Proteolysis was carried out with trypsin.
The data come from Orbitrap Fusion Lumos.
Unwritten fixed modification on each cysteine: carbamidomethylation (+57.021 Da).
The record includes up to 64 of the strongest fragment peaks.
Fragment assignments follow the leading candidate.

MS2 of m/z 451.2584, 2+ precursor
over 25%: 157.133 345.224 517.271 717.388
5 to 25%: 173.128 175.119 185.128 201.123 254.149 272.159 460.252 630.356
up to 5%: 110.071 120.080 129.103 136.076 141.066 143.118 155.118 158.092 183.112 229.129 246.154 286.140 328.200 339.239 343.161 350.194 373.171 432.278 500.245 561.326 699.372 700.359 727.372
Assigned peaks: y1+ = 175.119 | y2+ = 246.154 | y3+ = 345.224 | y4+ = 460.252 | y5+ = 517.271 | y6+ = 630.356 | y7+ = 717.388 | b2+ = 185.128 | b3+ = 272.159 | y1-NH3+ = 158.092 | y2-NH3+ = 229.129 | y3-NH3+ = 328.200 | y5-NH3+ = 500.245 | y7-H2O+ = 699.372 | y7-NH3+ = 700.359 | y7-H2O++ = 350.194 | b3-H2O+ = 254.149 | a2+ = 157.133 | internal LS-CO = 173.128 | internal LS-H2O = 183.112 | internal LS = 201.123 | internal LGD = 286.140 | internal GDVA = 343.161 | internal SLGD = 373.171
Assignment: ALSLGDVAR (99%)
Elemental formula: C38H68N12O13
Calculated monoisotopic mass: 900.5029 Da
Matched intensity: 95%
Bonds covered: 7 of 8
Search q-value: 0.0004
Measured neutral mass: 900.502 Da
Order not shown by the fragments: A1-L2